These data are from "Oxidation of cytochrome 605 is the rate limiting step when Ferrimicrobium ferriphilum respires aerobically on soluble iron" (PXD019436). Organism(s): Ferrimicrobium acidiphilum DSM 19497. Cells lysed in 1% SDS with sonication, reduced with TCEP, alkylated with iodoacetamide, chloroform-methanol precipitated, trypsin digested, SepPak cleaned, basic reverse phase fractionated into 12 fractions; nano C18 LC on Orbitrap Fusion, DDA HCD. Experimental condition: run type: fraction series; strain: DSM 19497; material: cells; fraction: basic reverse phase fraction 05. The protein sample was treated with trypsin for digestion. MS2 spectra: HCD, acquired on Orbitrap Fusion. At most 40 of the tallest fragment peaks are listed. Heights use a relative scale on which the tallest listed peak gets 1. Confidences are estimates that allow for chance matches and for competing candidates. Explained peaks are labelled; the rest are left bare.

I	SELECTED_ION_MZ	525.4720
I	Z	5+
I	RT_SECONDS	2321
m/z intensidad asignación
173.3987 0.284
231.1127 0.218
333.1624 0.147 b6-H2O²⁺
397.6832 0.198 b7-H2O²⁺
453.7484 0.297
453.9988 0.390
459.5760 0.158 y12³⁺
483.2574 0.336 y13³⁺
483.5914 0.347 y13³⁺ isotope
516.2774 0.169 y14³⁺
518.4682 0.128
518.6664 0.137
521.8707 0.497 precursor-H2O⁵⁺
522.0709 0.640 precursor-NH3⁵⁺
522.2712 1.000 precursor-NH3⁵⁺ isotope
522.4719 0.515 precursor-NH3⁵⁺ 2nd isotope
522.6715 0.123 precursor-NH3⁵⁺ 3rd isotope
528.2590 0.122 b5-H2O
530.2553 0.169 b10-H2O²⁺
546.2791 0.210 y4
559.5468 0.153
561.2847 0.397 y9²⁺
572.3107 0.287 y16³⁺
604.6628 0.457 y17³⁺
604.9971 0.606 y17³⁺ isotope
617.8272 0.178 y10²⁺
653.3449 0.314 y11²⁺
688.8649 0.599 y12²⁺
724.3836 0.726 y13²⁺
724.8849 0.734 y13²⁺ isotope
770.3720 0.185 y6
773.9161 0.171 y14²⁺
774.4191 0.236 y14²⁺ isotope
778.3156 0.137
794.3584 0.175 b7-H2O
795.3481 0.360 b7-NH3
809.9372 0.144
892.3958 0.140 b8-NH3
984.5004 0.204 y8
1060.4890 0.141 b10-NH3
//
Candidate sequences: {"QFNGVHEPPAVAAALHTLSHWNAR": "fairly high, 90%"}
Mods: none
Elemental formula: C118H175N37O32
Precursor error: +1.2 ppm
Bonds covered: 11 of 23
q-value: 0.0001
From protein: Acyl-homoserine lactone acylase QuiP (quiP, A0A0D8FX35)
Position in protein: 588-611
Species: Ferrimicrobium acidiphilum
Precursor neutral mass: 2622.324 Da